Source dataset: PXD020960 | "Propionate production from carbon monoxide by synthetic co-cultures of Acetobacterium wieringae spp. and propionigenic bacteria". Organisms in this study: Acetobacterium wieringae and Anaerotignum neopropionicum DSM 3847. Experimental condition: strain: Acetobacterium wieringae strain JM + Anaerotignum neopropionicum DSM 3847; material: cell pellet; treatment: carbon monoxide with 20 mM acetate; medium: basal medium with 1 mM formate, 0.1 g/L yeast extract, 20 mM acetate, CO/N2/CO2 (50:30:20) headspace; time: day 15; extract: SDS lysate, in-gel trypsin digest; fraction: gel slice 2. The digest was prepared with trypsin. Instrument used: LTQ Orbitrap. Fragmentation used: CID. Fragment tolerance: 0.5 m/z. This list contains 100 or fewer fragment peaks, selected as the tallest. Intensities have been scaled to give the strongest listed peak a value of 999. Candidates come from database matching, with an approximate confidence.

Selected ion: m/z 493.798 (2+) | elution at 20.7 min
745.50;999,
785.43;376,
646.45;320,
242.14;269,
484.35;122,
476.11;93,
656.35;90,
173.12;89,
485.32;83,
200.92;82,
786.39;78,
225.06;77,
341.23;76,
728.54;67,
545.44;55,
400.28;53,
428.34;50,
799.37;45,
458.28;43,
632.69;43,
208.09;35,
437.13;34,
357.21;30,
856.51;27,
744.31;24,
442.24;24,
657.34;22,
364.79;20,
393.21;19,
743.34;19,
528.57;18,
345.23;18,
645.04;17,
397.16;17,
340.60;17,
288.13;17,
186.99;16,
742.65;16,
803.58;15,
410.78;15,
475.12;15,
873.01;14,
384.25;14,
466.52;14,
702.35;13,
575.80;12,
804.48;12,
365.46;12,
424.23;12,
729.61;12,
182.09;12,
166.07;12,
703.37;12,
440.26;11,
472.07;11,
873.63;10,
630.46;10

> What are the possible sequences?
IQVTSTPLK 99%

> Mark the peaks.
y3 (357.21), y4 (458.28), y5 (545.44), y6 (646.45), y7 (745.50), b2 (242.14), b3 (341.23), b4 (442.24), y7-NH3 (728.54), y8-NH3 (856.51), y8-H2O^2+ (428.34), b2-NH3 (225.06), y7-NH3 isotope (729.61)

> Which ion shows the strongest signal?
The annotation at m/z 745.50 is y7, which stands for the last 7 residues (VTSTPLK), charge 1+.

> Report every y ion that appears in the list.
y3, y4, y5, y6 and y7.